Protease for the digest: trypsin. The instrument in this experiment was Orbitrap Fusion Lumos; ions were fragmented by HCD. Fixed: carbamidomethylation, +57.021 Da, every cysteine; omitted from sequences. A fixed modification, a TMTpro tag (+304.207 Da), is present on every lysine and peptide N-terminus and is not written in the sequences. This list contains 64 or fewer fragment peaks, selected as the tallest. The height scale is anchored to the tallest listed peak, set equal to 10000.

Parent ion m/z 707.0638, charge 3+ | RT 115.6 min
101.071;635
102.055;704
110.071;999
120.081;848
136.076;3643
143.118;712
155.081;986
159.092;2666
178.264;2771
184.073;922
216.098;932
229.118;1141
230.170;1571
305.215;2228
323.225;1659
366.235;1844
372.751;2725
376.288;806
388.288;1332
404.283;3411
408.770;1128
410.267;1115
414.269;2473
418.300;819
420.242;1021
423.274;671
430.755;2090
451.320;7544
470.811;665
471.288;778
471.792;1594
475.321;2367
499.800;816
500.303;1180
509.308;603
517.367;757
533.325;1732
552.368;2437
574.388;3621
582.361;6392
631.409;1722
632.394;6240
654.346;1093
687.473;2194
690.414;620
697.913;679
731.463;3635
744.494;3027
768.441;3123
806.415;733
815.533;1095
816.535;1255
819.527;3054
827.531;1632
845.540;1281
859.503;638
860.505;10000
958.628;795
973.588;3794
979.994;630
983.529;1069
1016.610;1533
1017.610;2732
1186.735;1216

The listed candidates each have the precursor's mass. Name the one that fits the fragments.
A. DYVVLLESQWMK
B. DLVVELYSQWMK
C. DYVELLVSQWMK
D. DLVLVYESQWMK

Which one? B, DLVVELYSQWMK.

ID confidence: 0.99
Fragment assignments:
860.505,b5
451.320,y1
582.361,y2
632.394,b3
973.588,b6
136.076,Y immonium
731.463,b4
768.441,y3
159.092,W immonium
305.215,whole tag
533.325,b2
229.118,int(VE)
983.529,y5
420.242,b1
216.098,int(SQ)
102.055,E immonium
101.071,Q immonium